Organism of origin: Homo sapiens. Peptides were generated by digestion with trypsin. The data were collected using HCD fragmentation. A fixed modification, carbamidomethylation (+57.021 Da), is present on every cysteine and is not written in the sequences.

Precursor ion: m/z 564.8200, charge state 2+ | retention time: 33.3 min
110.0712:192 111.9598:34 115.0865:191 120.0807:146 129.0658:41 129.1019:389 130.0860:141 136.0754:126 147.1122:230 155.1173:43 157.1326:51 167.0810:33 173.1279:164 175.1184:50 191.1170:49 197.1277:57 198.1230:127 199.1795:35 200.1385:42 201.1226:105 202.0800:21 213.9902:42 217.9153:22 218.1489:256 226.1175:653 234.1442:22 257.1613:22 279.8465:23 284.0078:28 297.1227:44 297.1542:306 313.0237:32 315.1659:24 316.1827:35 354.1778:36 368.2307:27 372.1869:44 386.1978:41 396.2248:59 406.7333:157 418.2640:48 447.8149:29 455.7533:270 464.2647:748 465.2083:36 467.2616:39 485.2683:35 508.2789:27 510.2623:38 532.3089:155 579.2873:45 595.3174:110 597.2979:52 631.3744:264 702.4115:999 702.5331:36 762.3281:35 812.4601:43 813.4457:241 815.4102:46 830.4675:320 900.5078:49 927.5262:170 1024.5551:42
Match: LSPQAVNSIAK via the M+1 peak, probability 90%
PTMs: none | Elemental formula: C49H86N14O16 | Theoretical neutral mass: 1126.6346 Da | Protein's organism: Homo sapiens | Neutral mass: 1127.625 Da (M+1 peak)
Assigned peaks: 129.1019 = y1-18 | 130.0860 = y1-17 | 147.1122 = y1 | 173.1279 = a2 | 198.1230 = internal-PQ-28 | 200.1385 = y2-18 | 201.1226 = b2 | 202.0800 = internal-NS | 218.1489 = y2 | 226.1175 = internal-PQ | 297.1542 = internal-PQA | 315.1659 = internal-NSI | 372.1869 = internal-AVNS | 396.2248 = internal-PQAV | 406.7333 = y8-18(2+) | 418.2640 = y4 | 455.7533 = y9-17(2+) | 464.2647 = y9(2+) | 510.2623 = internal-PQAVN | 532.3089 = y5 | 597.2979 = internal-PQAVNS | 631.3744 = y6 | 702.4115 = y7 | 812.4601 = y8-18 | 813.4457 = y8-17 | 830.4675 = y8 | 927.5262 = y9